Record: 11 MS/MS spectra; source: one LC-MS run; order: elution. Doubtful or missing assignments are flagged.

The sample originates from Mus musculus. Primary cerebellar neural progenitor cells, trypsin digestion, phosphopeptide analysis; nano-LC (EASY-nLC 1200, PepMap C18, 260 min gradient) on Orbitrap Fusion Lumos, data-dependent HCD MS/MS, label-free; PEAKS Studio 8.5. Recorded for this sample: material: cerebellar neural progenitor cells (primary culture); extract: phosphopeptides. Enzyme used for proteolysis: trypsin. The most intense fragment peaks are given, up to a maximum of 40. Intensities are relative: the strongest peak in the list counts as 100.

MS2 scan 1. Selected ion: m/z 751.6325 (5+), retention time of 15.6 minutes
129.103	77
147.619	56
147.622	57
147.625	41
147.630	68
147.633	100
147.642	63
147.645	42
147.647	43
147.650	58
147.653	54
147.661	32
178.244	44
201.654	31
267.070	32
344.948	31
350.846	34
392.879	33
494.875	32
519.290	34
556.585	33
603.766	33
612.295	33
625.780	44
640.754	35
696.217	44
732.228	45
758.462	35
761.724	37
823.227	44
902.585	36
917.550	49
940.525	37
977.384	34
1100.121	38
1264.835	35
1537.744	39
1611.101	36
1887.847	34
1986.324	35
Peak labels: nothing assigned
Possible peptides: not identified

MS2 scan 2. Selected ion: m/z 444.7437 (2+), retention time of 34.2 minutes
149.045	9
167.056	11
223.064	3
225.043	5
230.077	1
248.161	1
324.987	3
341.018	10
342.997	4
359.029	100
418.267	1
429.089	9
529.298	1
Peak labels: 248.161 [y2]
Possible peptides:
1) GIQNDLTK (prob. 45%)

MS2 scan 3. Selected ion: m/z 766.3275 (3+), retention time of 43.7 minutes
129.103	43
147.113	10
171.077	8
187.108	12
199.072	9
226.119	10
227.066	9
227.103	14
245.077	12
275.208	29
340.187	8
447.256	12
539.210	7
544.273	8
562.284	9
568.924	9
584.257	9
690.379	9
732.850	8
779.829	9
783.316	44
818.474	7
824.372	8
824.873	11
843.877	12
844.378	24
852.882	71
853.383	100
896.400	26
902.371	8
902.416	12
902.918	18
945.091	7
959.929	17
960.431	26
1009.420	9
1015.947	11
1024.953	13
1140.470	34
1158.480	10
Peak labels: nothing assigned
Possible peptides: unassigned

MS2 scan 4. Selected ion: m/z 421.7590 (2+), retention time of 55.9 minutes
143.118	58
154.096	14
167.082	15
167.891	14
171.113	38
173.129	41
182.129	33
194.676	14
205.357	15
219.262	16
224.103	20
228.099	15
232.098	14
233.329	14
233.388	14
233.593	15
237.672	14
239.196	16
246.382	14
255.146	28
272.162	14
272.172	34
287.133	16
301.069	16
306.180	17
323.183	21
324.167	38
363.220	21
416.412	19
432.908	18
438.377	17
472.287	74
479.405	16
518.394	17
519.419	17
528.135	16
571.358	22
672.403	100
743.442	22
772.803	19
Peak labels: 272.172 [y2], 472.287 [y4], 571.358 [y5], 672.403 [y6], 743.442 [y7], 171.113 [b2], 272.162 [b3], 255.146 [y2-17], 363.220 [y7-18^2], 143.118 [a2]
Possible peptides:
1) VATVSLPR (prob. 90%)
Modified residues: none | Elemental formula: C37H67N11O11

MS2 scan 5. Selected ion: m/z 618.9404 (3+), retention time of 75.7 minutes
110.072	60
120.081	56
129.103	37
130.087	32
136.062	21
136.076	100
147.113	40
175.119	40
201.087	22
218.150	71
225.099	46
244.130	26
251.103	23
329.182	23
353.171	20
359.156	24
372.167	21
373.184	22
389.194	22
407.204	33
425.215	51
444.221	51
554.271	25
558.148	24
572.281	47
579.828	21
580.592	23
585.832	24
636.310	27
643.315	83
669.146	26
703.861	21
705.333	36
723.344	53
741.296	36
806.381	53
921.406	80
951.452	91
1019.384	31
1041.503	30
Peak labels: 175.119 [y1], 741.296 [y6], 1019.384 [y8], 225.099 [b2], 425.215 [b4], 636.310 [b6], 723.344 [b7], 951.452 [b9], 373.184 [y3-98], 444.221 [y4-98], 572.281 [y5-98], 643.315 [y6-98], 806.381 [y7-98], 921.406 [y8-98], 407.204 [b4-18], 705.333 [b7-18], 353.171 [b7-18^2], 110.072 [immonium H], 136.076 [immonium Y]
Possible peptides:
1) SHSLPNSLDYAQAS[Phospho]ER (prob. 99%)
Modified residues: phosphorylation on S14 | Elemental formula: C74H116N23O31P

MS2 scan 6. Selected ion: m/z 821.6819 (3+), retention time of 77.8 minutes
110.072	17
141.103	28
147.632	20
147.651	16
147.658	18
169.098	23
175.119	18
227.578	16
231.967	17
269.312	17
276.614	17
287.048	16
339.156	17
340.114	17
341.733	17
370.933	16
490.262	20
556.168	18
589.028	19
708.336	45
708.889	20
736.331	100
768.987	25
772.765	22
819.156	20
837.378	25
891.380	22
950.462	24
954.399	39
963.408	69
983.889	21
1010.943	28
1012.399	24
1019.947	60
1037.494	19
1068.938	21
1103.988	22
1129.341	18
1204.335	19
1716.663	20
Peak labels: 175.119 [y1], 490.262 [y4], 708.336 [y6], 837.378 [y7], 950.462 [y8], 1037.494 [y9], 983.889 [y18^2], 1012.399 [y19^2], 1068.938 [y20^2], 768.987 [y22^3], 891.380 [y17-98^2], 963.408 [y19-98^2], 1019.947 [y20-98^2], 1103.988 [y22-98^2], 141.103 [int. PA-28], 169.098 [int. PA], 110.072 [immonium H]
Possible peptides:
1) ASPALGSGHHDGS[Phospho]GDSLEMSSLDR (prob. 80%)

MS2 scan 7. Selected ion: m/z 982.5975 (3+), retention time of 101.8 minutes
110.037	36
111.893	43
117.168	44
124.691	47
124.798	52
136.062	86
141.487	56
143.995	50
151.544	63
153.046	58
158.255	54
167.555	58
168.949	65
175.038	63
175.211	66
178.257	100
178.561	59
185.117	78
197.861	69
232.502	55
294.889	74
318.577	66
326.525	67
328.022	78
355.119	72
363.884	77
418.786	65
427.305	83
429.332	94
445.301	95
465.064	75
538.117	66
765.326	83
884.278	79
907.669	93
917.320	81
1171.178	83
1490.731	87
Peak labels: nothing assigned
Possible peptides: no confident match

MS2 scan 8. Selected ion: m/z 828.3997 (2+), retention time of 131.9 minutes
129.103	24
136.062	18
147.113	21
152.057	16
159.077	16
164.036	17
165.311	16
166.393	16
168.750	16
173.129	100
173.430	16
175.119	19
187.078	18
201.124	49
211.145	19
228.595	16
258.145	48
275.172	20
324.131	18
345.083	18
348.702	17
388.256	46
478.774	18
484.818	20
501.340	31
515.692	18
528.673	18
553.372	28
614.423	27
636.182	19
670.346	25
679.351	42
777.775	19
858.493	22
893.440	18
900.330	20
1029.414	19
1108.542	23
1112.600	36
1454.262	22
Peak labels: 147.113 [y1], 275.172 [y2], 388.256 [y3], 501.340 [y4], 614.423 [y5], 858.493 [y7], 201.124 [b2], 129.103 [y1-18], 258.145 [y2-17], 1112.600 [y10-98], 679.351 [y13-98^2], 173.129 [a2], 159.077 [int. TG]
Possible peptides:
1) SLTGSGS[Phospho]QEDLLLQK (prob. 85%)
2) SLTGS[Phospho]GSQEDLLLQK (prob. 10%)
The peaks do not settle the modification site.
Modified residues: phosphorylation on S7 | Elemental formula: C66H115N18O29P

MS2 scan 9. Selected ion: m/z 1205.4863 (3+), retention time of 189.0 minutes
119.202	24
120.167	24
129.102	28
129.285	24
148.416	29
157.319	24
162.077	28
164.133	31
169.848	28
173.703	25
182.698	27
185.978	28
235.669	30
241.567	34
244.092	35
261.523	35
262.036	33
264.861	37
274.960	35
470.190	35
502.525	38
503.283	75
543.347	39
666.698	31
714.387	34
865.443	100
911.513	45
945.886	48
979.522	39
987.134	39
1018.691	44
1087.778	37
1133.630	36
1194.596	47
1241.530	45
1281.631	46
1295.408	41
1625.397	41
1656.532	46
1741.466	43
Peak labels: 503.283 [y4], 865.443 [y7], 1194.596 [y10], 1281.631 [y11], 129.102 [y1-18]
Possible peptides:
1) EQT[Phospho]GQMADHLEGLS[Phospho]SDDEETSTDITNFNLEK (prob. 25%)
2) EQT[Phospho]GQMADHLEGLSS[Phospho]DDEETSTDITNFNLEK (prob. 20%)
3) EQTGQMADHLEGLS[Phospho]S[Phospho]DDEETSTDITNFNLEK (prob. 10%)
The peaks do not settle the modification site.

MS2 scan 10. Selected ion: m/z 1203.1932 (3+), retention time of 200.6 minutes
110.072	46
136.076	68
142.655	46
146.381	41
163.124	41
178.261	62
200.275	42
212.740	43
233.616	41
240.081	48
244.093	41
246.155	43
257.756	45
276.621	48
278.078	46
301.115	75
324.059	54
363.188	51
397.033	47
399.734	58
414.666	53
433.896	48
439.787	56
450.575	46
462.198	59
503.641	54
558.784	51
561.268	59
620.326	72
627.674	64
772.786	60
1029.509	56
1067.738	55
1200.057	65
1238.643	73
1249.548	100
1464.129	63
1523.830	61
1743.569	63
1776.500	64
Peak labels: nothing assigned
Possible peptides: not identified

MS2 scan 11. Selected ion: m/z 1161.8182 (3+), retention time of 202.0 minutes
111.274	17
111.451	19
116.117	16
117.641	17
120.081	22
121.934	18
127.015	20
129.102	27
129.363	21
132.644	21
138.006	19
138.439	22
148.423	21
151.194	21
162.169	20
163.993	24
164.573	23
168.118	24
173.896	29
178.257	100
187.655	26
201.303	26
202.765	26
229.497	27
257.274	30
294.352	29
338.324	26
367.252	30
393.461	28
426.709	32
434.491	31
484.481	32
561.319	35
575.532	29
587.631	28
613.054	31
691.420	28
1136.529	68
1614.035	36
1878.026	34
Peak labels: nothing assigned
Possible peptides: none found